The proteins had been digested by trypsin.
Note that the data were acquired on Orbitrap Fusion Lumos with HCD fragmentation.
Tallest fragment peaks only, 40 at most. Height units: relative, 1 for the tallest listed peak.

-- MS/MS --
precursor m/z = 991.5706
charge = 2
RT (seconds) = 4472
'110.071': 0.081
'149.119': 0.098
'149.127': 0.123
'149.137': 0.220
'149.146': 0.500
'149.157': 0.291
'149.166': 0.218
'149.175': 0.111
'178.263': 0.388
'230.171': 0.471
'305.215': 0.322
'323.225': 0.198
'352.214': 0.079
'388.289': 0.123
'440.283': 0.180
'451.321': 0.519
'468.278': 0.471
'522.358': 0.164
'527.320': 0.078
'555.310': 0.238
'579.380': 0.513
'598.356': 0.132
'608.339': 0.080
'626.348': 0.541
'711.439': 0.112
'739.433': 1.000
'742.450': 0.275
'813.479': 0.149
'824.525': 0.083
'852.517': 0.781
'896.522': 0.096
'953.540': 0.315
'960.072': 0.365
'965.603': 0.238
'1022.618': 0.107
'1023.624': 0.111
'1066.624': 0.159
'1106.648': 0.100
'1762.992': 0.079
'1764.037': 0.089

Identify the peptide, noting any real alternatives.
[+304.2071]-YSALIIGM[+15.9949]AYGAK[+304.2071] (confident)

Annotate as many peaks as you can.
{"451.321": "y(1)", "522.358": "y(2)", "579.380": "y(3)", "742.450": "y(4)", "813.479": "y(5)", "468.278": "b(1)", "555.310": "b(2)", "626.348": "b(3)", "739.433": "b(4)", "852.517": "b(5)", "965.603": "b(6)", "1022.618": "b(7)", "896.522": "y(6)-CH4SO", "953.540": "y(7)-CH4SO", "1066.624": "y(8)-CH4SO", "608.339": "b(3)-H2O", "440.283": "a(1)", "527.320": "a(2)", "598.356": "a(3)", "711.439": "a(4)", "824.525": "a(5)", "305.215": "cleaved tag", "1023.624": "b(7) M+1"}

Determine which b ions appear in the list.
b1, b2, b3, b4, b5, b6 and b7.

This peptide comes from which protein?
ATP synthase F(0) complex subunit e, mitochondrial (Atp5me, Q06185), residues 16 to 28.